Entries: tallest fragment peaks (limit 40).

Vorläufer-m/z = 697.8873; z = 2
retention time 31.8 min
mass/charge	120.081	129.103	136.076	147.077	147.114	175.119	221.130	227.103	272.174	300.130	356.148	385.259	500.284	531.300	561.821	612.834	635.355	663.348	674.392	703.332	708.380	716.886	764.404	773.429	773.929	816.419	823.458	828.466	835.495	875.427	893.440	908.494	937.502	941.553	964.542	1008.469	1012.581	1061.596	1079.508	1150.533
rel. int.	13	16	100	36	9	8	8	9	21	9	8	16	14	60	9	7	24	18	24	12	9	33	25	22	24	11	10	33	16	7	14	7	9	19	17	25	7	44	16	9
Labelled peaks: 129.103 -> y1-H2O; 136.076 -> imm Y; 147.114 -> y1; 356.148 -> internal PEE; 531.300 -> y9 2+; 612.834 -> y10 2+; 703.332 -> internal PEEYAL; 835.495 -> y7; 964.542 -> y8; 1061.596 -> y9
Peptide: LGYPEEYALLVK
Est. probability: 0.90
Alternative assignments: none found
Modifications: none | Molecular formula: C67H103N13O19 | Mass error: +7.7 ppm | Share of listed intensity explained: 37% | Cleavages seen: 5 of 11 | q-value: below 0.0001 | From protein: 3-hydroxyacyl-CoA dehydrogenase type-2 (DEACI_1945, A0A8S0WY48) | Protein positions: 220-231 | Species: Acididesulfobacillus acetoxydans

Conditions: organism=Acididesulfobacillus acetoxydans. The sample: strain: DSM 29876; material: cells; medium: anoxic basal medium with glycerol and yeast extract; time: mid-exponential phase; treatment: nitrate as electron acceptor (20 mM nitrate). The proteins were cleaved with trypsin. The measurements used Orbitrap Exploris 480 as the mass spectrometer and HCD for fragmentation.